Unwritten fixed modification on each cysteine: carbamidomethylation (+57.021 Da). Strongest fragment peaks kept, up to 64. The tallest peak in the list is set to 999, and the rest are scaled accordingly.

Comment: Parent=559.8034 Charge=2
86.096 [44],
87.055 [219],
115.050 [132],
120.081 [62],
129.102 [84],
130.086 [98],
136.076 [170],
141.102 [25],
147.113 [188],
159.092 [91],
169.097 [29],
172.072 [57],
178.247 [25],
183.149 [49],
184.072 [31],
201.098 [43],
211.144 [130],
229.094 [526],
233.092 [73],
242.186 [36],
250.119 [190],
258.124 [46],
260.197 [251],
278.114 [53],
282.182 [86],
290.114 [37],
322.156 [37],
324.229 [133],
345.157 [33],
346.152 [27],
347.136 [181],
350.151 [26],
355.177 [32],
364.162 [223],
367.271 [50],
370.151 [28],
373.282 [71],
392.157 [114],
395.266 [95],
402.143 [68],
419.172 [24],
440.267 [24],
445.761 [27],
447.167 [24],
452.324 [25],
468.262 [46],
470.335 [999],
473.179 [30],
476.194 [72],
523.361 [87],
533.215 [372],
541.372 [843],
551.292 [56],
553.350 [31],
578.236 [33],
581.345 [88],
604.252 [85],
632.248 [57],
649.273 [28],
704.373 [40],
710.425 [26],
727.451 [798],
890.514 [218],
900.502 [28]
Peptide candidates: {"GGNYWAPLLK": 0.99}
Mods: none
Calculated mass: 1117.5920 Da
Mass error: +0.2 ppm
Intensity explained: 81%
Cleavages seen: 8 of 9
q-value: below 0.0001
Order not fixed by the main ion series: none
Assignments: 86.096 imm(L/I) | 87.055 a2 | 115.050 b2 | 129.102 y1-H2O | 130.086 y1-NH3 | 136.076 imm(Y) | 141.102 int(AP-CO) | 147.113 y1 | 159.092 imm(W) | 169.097 int(AP) | 172.072 int(GN) | 183.149 int(PL-CO) | 201.098 a3 | 211.144 int(PL) | 229.094 b3 | 242.186 y2-H2O | 250.119 int(NY-CO) | 258.124 int(WA) | 260.197 y2 | 278.114 int(NY) | 282.182 int(APL) | 322.156 int(YW-CO) | 324.229 int(PLL) | 350.151 int(YW) | 355.177 int(WAP) | 364.162 a4 | 373.282 y3 | 392.157 b4 | 395.266 int(APLL) | 445.761 y7 2+ | 452.324 y4-H2O | 468.262 int(WAPL) | 470.335 y4 | 541.372 y5 | 551.292 precursor-NH3 2+ | 578.236 b5 | 632.248 b6-NH3 | 649.273 b6 | 710.425 y6-NH3 | 727.451 y6 | 890.514 y7

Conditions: The sample under study is from Prevotella intermedia ATCC 25611 = DSM 20706. Protein digestion was performed with trypsin. The instrument in this experiment was Orbitrap Fusion Lumos.